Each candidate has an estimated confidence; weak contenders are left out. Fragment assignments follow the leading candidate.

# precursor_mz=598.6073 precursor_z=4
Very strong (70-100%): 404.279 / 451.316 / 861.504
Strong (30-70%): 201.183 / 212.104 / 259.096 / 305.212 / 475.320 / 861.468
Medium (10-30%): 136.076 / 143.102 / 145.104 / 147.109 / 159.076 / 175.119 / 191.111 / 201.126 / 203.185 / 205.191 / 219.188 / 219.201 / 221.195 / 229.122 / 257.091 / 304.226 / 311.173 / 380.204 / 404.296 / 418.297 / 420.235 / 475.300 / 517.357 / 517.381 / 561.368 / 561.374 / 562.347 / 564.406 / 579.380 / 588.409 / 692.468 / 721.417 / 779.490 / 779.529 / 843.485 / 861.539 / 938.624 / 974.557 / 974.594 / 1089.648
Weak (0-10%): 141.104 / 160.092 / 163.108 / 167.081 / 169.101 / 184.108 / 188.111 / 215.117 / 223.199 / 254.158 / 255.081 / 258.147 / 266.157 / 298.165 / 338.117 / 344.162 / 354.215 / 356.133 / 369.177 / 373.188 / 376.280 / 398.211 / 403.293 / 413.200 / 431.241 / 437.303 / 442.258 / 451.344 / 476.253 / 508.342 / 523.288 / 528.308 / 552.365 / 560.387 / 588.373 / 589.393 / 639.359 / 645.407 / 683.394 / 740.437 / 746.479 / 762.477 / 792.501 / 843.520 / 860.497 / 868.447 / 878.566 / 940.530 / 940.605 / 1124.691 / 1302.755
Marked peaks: 451.316 y1 | 579.380 y2 | 692.468 y3 | 779.490 y4 | 878.566 y5 | 1089.648 y7 | 404.279 b1 | 475.320 b2 | 588.409 b3 | 746.479 b5 | 861.504 b6 | 974.594 b7 | 1302.755 b11 | 561.368 y2-H2O | 562.347 y2-NH3 | 762.477 y4-NH3 | 861.539 y5-NH3 | 843.485 b6-H2O | 376.280 a1 | 258.147 int. VSA | 311.173 int. PNV | 305.212 whole tag
Top hit: [+304.2054]-VALGTDIVSAAPNVSLQK[+304.2054] (confidence 99%)
Modified residues: an iTRAQ 8-plex tag on the N-terminus and an iTRAQ 8-plex tag on K18
Formula: C92[13C]14H183N27[15N]2O32
Mass error: +0.3 ppm

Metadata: In terms of species, the sample is from Arachis hypogaea. Sample details: run type: fraction series; material: shell; extract: high-pH reversed-phase peptide fraction; itraq channels: mixed treatment conditions. The protease here was trypsin. MS instrument: TripleTOF 5600.